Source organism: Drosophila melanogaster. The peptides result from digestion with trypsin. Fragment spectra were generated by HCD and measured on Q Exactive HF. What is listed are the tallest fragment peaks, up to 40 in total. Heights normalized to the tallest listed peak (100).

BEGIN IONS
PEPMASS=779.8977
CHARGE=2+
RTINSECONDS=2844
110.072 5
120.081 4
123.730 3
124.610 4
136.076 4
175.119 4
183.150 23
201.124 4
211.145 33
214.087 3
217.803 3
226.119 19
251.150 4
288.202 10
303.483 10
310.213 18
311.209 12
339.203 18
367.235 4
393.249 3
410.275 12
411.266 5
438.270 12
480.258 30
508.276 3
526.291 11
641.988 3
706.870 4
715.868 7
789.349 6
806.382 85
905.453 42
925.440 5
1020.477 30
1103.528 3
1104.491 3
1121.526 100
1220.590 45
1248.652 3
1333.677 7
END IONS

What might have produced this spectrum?
GAPLVTDVPNDGTFR
Confidence in the match: high, 99%
Not ruled out: -

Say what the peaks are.
imm(F) = 120.081 | y1 = 175.119 | internal PL-CO = 183.150 | internal VT = 201.124 | internal PL = 211.145 | b3 = 226.119 | internal PLV = 310.213 | a4 = 311.209 | b4 = 339.203 | a5 = 410.275 | b5 = 438.270 | y4 = 480.258 | internal PLVTD = 526.291 | y13-H2O^2 = 706.870 | y13^2 = 715.868 | y7-NH3 = 789.349 | y7 = 806.382 | y8 = 905.453 | y9 = 1020.477 | y10-NH3 = 1104.491 | y10 = 1121.526 | y11 = 1220.590 | y12 = 1333.677

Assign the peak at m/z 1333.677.
m/z 1333.677 is y12: the last 12 residues (LVTDVPNDGTFR), charge 1+.

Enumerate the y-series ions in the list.
y1, y4, y7, y8, y9, y10, y11, y12 and y13.

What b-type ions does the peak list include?
b3, b4 and b5.